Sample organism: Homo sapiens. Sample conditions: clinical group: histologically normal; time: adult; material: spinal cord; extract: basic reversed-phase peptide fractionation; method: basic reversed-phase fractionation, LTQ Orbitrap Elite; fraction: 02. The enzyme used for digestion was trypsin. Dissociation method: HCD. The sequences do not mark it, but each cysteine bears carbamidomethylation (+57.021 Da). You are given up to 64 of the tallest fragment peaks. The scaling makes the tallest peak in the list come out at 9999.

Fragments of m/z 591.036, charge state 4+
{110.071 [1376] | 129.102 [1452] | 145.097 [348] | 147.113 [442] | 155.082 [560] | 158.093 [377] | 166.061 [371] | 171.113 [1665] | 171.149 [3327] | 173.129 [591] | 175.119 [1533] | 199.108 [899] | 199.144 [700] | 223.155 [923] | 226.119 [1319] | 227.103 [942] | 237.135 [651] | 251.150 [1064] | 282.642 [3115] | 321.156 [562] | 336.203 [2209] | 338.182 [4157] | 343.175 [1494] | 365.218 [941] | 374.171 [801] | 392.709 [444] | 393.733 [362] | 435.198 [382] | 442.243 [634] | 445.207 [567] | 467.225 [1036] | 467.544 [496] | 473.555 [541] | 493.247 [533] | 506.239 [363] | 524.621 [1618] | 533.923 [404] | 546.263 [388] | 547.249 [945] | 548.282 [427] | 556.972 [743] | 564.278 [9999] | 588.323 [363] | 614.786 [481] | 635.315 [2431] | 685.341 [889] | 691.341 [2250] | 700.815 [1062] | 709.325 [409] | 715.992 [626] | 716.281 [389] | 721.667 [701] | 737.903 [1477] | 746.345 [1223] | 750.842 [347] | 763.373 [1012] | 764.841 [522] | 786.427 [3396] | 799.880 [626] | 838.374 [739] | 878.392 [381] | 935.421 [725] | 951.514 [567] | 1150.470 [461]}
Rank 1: VVHLYRN[Deamidated]GKDQDGDQAPEYR (95%)
PTMs: deamidation on N7 | Chemical formula: C101H153N31O35 | Calculated mass: 2360.1145 Da | Share of listed intensity explained: 59% | Bonds covered: 11 of 19 | From protein: Myelin-oligodendrocyte glycoprotein (MOG, Q16653) | Residues whose order the peaks leave open: L4-N7, G8-D12
Identified fragments:
175.119  y_1 +R
338.182  y_2 +Y
467.225  y_3 +E
564.278  y_4 +P
282.642  y_4^2
635.315  y_5 +A
763.373  y_6 +Q
878.392  y_7 +D
935.421  y_8 +G
721.667  y_18^3
199.144  b_2 +VV
336.203  b_3 +H
442.243  b_7^2
799.880  b_14^2
158.093  y_1-NH3
321.156  y_2-NH3
546.263  y_4-H2O
547.249  y_4-NH3
746.345  y_6-NH3
171.149  a_2
199.108  int. PE-CO
223.155  int. HL-CO
227.103  int. PE
237.135  int. VH
251.150  int. HL
435.198  int. YRN[Deamidated]
548.282  int. LYRN[Deamidated]
110.071  imm H